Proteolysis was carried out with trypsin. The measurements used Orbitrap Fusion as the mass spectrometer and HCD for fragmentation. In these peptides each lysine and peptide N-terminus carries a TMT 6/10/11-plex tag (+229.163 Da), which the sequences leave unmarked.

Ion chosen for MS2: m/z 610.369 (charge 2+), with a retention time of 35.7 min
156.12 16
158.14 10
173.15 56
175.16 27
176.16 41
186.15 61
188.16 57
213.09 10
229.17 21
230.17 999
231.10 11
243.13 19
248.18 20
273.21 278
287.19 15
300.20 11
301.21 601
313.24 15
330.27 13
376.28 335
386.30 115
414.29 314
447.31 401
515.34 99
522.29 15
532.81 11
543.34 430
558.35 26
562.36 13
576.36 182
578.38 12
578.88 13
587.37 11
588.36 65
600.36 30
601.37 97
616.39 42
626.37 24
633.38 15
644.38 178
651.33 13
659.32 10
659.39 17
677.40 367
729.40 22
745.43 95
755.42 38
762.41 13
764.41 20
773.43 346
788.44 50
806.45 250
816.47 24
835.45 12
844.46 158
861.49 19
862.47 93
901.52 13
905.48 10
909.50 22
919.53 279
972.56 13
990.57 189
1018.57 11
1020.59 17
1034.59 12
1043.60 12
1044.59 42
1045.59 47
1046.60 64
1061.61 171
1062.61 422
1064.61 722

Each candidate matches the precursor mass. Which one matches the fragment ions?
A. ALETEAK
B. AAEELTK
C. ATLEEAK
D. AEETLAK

Answer: A

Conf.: near certain, 99%
Fragment ions: 230.17 = intact tag | 301.21 = b1 | 543.34 = b3 | 447.31 = y2 | 677.40 = y4 | 773.43 = b5 | 376.28 = y1 | 414.29 = b2 | 919.53 = y6 | 273.21 = a1 | 806.45 = y5 | 576.36 = y3 | 644.38 = b4 | 844.46 = b6 | 386.30 = a2 | 515.34 = a3 | 601.37 = precursor-18(2+) | 745.43 = a5 | 788.44 = y5-18 | 616.39 = a4 | 755.42 = b5-18 | 558.35 = y3-18 | 626.37 = b4-18 | 816.47 = a6 | 243.13 = internal LE | 659.39 = y4-18 | 901.52 = y6-18 | 231.10 = internal ET | 213.09 = internal ET-18